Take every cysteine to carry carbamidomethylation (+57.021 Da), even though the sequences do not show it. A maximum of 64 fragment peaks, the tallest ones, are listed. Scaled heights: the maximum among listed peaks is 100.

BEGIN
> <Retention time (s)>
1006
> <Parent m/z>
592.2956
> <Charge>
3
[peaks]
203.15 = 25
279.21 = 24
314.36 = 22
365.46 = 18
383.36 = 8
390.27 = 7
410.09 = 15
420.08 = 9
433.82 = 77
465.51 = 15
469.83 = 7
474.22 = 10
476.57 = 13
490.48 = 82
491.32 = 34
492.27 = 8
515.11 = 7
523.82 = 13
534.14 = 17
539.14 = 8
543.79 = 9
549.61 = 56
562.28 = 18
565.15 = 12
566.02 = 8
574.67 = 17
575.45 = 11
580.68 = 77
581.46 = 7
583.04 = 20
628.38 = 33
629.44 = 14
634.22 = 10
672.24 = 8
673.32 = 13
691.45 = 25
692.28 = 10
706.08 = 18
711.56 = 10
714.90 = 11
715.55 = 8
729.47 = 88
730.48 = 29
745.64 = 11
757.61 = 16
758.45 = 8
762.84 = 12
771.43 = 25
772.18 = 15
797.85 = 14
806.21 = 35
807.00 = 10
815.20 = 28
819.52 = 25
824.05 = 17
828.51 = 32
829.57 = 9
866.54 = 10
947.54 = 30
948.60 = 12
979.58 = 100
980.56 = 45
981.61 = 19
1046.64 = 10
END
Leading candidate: ERFEEQQVTHSGISK [99%]
PTMs: none
Matched intensity: 44%
Bonds covered: 13 of 14
Protein: Putative ring-cleaving dioxygenase MhqA (mhqA, O34689)
Position in protein: 95-109
Species: Bacillus subtilis
Observed mass: 1773.865 Da
Marked peaks:
- 365.46: y7++
- 465.51: b7-H2O++
- 469.83: y9-H2O++
- 474.22: b7++ or y5-NH3
- 491.32: y5
- 492.27: y5 M+1
- 523.82: b8++
- 549.61: y14+++
- 562.28: b4
- 574.67: b9++
- 628.38: y6
- 629.44: y6 M+1
- 672.24: y12++
- 673.32: b5-H2O
- 691.45: b5
- 692.28: b5 M+1
- 706.08: b12-H2O++
- 714.90: b12++
- 729.47: y7
- 730.48: y7 M+1
- 745.64: y13++
- 771.43: b13++
- 815.20: b14++
- 819.52: b6
- 828.51: y8
- 829.57: y8 M+1
- 947.54: b7
- 948.60: b7 M+1
- 1046.64: b8

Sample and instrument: The biological source of the sample is Bacillus subtilis subsp. subtilis str. 168. Recorded for this sample: strain: 168 trp+; material: cells (intracellular proteins); extract: Lys-C digest; method: LTQ Orbitrap Elite, CID. Fragmentation = CID. Fragments were measured at unit resolution, so match them within 0.5 m/z.